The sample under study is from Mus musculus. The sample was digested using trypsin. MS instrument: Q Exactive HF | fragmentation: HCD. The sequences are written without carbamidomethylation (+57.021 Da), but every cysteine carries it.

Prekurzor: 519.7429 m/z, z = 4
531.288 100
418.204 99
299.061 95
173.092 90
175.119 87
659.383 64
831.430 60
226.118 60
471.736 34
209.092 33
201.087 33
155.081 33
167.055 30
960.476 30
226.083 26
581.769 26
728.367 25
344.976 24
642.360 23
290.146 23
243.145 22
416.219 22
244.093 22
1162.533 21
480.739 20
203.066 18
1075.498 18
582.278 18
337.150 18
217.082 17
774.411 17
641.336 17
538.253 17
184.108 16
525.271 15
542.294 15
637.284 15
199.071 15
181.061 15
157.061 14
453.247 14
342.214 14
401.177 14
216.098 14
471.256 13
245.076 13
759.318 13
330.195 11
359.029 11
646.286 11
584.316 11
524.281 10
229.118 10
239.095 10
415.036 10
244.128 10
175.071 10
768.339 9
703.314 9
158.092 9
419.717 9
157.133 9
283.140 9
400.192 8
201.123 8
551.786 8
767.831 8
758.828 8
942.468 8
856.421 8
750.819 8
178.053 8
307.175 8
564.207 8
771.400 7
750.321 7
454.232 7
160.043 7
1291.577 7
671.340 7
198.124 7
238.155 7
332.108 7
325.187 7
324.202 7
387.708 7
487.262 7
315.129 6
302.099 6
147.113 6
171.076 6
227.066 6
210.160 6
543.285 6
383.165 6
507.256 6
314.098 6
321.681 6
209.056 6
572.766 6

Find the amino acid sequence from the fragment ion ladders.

The precursor appears at m/z 519.7429 with charge 4+; its neutral mass is 2074.942 Da.

y ions read from the C-terminal end; the starting point is water plus a proton (19.018):
y1 175.119: +156.101 = R
y2 290.146: +115.027 = D
y3 418.204: +128.058 = Q
y4 531.288: +113.084 = L/I
y5 659.383: +128.095 = K
y6 774.411: +115.028 = D
y7 831.430: +57.019 = G
y8 960.476: +129.046 = E
y9 1075.498: +115.022 = D
y10 1162.533: +87.035 = S
y11 1291.577: +129.044 = E
What is left from the last y ion to MH+: 784.37 = an unread stretch

b series, N-terminal end first, starting from the mass of a proton (1.007):
b2 201.087: +200.080 = a gap that fits A + E (order open)
b3 315.129: +114.042 = N
b5 542.294: +227.165 = a gap that fits K + V (order open)
b6 671.340: +129.046 = E

The complement of y 1291.577 lies 114.04 from b 671.340: N

The steps fix <200.080>N<227.165>ENESDEGDKLQDR, where a mass stands for residues that they leave open. Read L as L or I.

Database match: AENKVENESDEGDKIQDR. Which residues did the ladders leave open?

The gap of 200.080 is AE, calculated 200.080.
The gap of 227.165 is KV, calculated 227.163.
Whole peptide: calculated 2074.940 Da, measured 2074.942.

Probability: 0.99
Fragment ions:
- y1-NH3, 158.092
- a2, 173.092
- int SD-CO, 175.071
- y1, 175.119
- int ES-H2O, 199.071
- b2, 201.087
- int VE-CO, 201.123
- int SD, 203.066
- int EN-CO, 216.098
- int ES, 217.082
- int EN-H2O, 226.083
- int DE-H2O, 227.066
- int VE, 229.118
- int NK, 243.145
- int EN, 244.093
- int DK, 244.128
- int DE, 245.076
- y2, 290.146
- int DEG, 302.099
- int ESD-H2O, 314.098
- b3, 315.129
- y5-NH3^2+, 321.681
- y5^2+, 330.195
- int ESD, 332.108
- int NKV, 342.214
- y6^2+, 387.708
- y3-H2O, 400.192
- y3-NH3, 401.177
- y7^2+, 416.219
- y3, 418.204
- int ENKV, 471.256
- y8-H2O^2+, 471.736
- y8^2+, 480.739
- b5-H2O, 524.281
- b5-NH3, 525.271
- y4, 531.288
- y9^2+, 538.253
- b5, 542.294
- y10-H2O^2+, 572.766
- y10^2+, 581.769
- y11-H2O^2+, 637.284
- y5-NH3, 642.360
- y11^2+, 646.286
- y5, 659.383
- b6, 671.340
- y12^2+, 703.314
- y13-H2O^2+, 758.828
- y13-NH3^2+, 759.318
- y13^2+, 767.831
- y13^2+ M+1, 768.339
- y6, 774.411
- y7, 831.430
- y8-H2O, 942.468
- y8, 960.476
- y9, 1075.498
- y10, 1162.533
- y11, 1291.577